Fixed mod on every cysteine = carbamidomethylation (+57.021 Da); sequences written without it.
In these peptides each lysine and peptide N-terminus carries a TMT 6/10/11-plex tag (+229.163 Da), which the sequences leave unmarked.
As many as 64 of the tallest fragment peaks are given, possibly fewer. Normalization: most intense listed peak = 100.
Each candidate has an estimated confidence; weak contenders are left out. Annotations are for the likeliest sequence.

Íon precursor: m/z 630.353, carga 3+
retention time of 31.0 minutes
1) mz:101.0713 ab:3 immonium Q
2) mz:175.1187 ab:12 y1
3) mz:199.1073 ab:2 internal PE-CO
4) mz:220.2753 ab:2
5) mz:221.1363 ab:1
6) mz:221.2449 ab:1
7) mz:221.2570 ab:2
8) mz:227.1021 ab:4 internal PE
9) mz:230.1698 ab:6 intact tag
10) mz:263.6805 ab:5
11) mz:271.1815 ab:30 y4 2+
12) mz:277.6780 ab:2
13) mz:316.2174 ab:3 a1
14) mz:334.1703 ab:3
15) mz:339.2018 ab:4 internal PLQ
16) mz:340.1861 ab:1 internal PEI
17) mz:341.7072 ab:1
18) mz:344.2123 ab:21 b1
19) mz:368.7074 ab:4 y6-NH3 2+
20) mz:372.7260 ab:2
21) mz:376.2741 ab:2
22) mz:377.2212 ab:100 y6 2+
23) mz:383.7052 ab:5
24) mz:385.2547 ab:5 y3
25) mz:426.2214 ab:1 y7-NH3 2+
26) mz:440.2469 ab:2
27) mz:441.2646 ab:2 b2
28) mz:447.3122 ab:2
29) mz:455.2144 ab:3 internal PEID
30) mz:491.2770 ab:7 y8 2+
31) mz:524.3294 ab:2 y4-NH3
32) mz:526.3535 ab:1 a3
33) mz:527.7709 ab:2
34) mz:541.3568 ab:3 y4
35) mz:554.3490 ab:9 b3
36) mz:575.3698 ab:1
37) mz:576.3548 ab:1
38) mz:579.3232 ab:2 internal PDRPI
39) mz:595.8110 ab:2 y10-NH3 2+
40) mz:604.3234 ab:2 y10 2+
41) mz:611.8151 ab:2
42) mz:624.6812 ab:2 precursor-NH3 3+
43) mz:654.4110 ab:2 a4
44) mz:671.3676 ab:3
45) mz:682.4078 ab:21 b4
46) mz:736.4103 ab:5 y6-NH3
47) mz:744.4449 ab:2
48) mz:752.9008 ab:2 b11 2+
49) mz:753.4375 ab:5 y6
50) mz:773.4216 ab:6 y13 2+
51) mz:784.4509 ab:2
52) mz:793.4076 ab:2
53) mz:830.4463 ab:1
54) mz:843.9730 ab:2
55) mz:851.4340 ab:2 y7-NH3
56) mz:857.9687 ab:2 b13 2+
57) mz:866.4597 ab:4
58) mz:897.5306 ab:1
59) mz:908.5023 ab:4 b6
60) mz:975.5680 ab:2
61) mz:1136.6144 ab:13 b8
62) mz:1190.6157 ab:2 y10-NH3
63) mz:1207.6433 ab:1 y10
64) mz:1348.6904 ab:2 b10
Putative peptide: NPLQPEIDPDRPIR, very high
Molecular formula: C80[13C]4H138N23[15N]O25 | Monoisotopic mass: 1888.0370 Da | Explained intensity: 85% | Bond coverage: 9 of 13 | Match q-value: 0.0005 | Precursor neutral mass: 1888.037 Da | Residues whose order the peaks leave open: P5-E6, I7-D8, P9-D10, P12-I13

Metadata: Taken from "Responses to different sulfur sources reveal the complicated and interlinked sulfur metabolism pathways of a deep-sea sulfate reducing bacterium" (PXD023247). organism=Oceanidesulfovibrio marinus. Digestion of the proteins employed trypsin. Instrument: Q Exactive Plus; fragmentation: HCD.